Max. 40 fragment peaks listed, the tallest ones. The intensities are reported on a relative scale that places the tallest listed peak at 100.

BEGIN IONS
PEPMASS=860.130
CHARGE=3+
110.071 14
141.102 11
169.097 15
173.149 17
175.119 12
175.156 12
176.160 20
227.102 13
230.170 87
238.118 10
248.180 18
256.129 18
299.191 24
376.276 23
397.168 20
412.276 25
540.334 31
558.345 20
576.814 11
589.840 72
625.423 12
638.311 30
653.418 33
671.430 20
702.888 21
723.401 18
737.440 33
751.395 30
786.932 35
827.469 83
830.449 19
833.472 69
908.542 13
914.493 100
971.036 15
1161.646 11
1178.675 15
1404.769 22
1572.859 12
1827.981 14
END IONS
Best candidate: (+229.16)-S(+79.97)LQLPASPAPEPSTRPTYK(+229.16) (0.99)
Chemical formula: C107[13C]8H187N26[15N]2O36P
Intensity explained: 77%
Bond coverage: 9 of 18
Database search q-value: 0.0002
Species: Rattus norvegicus
Order not shown by the fragments: L2-Q3, P5-A6, P8-A9, P10-E11, P12-R15, P16-Y18
Explained peaks: int. PA-CO at 141.10 | int. PA at 169.10 | int. PE at 227.10 | tag ion at 230.17 | int. PAS-H2O at 238.12 | int. PAS at 256.13 | y1 at 376.28 | b1 at 397.17 | b2-H3PO4 at 412.28 | b3-H3PO4 at 540.33 | y8 2+ at 589.84 | b3 at 638.31 | b4-H3PO4 at 653.42 | y10 2+ at 702.89 | a4 at 723.40 | y4 at 737.44 | b4 at 751.40 | y12 2+ at 786.93 | precursor-H3PO4 3+ at 827.47 | y13 2+ at 830.45 | b7-H3PO4 at 908.54 | y15 2+ at 914.49 | y16 2+ at 971.04 | y8-NH3 at 1161.65 | y8 at 1178.68 | y10 at 1404.77 | y12 at 1572.86 | y15 at 1827.98

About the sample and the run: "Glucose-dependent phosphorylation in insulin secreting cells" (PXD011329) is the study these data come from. Sample organism: Rattus norvegicus. Digestion was done with trypsin. Instrument of acquisition: LTQ Orbitrap Elite.